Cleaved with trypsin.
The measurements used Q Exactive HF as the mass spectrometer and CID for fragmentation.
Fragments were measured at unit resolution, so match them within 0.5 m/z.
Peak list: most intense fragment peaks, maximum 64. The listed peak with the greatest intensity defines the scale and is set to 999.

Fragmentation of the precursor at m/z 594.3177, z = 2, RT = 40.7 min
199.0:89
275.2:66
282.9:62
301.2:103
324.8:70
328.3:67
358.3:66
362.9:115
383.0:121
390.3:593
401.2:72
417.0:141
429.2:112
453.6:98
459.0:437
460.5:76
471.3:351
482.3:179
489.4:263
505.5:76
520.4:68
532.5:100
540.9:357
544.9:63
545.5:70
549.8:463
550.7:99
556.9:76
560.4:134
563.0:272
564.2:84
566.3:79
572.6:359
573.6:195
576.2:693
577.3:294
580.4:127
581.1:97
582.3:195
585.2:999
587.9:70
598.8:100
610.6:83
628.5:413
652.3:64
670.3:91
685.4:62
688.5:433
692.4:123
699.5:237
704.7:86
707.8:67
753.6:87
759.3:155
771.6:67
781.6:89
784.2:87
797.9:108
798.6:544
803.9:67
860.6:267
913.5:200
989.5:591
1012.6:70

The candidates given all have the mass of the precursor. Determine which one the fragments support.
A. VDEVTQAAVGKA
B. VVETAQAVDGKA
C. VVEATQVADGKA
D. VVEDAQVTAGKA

It is B, VVETAQAVDGKA.

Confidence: 99%
Identified fragments:
y3 275.2
y4 390.3
y5 489.4
y6 560.4
y7 688.5
y9 860.6
y10 989.5
y11(2+) 544.9
b3 328.3
b6 628.5
b7 699.5
b8 798.6
b9 913.5
y5-H2O 471.3
b5-H2O 482.3
a4 401.2
precursor-H2O(2+) 585.2